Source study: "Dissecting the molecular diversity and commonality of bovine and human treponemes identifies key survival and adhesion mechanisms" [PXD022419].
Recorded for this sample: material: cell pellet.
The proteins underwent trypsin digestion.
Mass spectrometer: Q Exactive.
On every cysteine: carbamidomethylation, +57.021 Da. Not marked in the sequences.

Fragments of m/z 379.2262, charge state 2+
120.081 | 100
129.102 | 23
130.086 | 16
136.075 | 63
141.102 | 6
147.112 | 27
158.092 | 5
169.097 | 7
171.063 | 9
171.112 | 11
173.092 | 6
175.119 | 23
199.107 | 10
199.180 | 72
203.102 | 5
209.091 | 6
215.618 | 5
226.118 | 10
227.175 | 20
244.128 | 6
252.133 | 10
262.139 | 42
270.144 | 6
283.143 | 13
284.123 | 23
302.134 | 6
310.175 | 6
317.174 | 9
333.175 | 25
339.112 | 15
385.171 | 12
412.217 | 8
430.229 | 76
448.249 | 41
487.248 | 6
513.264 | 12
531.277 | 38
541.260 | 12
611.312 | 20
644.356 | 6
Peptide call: LLTPADK
Confidence: high, 99%
Next best: none found
PTMs: none | Theoretical neutral mass: 756.4382 Da | Precursor mass error: -0.4 ppm | Bonds covered: 6 of 6 | Neutral mass: 756.438 Da
Annotated peaks: y1-H2O = 129.102; y1-NH3 = 130.086; internal PA-CO = 141.102; y1 = 147.112; internal PA = 169.097; internal TP-CO = 171.112; internal TP = 199.107; a2 = 199.180; y4++ = 215.618; b2 = 227.175; y2-H2O = 244.128; internal TPA-H2O = 252.133; y2 = 262.139; internal TPA = 270.144; internal PAD = 284.123; y3 = 333.175; internal TPAD = 385.171; y4-H2O = 412.217; y4 = 430.229; y5-H2O = 513.264; y5 = 531.277; y6 = 644.356